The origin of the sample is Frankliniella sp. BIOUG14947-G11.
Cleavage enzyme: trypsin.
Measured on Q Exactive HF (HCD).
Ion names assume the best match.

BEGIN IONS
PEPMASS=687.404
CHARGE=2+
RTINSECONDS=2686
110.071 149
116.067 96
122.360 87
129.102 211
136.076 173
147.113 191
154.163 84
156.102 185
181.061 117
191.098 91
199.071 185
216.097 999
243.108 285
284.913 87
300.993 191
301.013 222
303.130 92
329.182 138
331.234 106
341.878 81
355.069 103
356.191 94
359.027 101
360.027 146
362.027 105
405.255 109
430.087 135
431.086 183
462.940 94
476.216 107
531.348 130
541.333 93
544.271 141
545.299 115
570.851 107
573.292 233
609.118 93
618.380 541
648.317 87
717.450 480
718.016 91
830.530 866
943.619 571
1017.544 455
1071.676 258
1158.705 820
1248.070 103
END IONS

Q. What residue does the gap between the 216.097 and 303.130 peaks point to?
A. Taking the difference yields 87.033, in agreement with serine (S), residue mass 87.032.

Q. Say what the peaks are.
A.
- 216.097: b2
- 830.530: y7
- 1158.705: y10
- 943.619: y8
- 618.380: y5
- 717.450: y6
- 1071.676: y9
- 129.102: y1-18
- 147.113: y1
- 199.071: b2-17
- 544.271: b5
- 329.182: SQL internal
- 531.348: y4
- 570.851: y10-18^2+
- 331.234: y3
- 303.130: b3

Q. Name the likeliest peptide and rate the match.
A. SQSQLLVSK(+72.02)ALK, probability 90%

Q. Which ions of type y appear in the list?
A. y1, y3, y4, y5, y6, y7, y8, y9 and y10.

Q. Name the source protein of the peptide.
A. Vitellogenin-1-like (LOC127748935, A0A9C6TUZ5, Frankliniella occidentalis), residues 207 to 218.

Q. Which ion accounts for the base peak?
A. The identity of the m/z 216.097 peak is b2: the first 2 residues (SQ), charge 1+.

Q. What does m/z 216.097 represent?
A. m/z: 216.097 | Ion: b2 | Description: the first 2 residues (SQ), charge 1+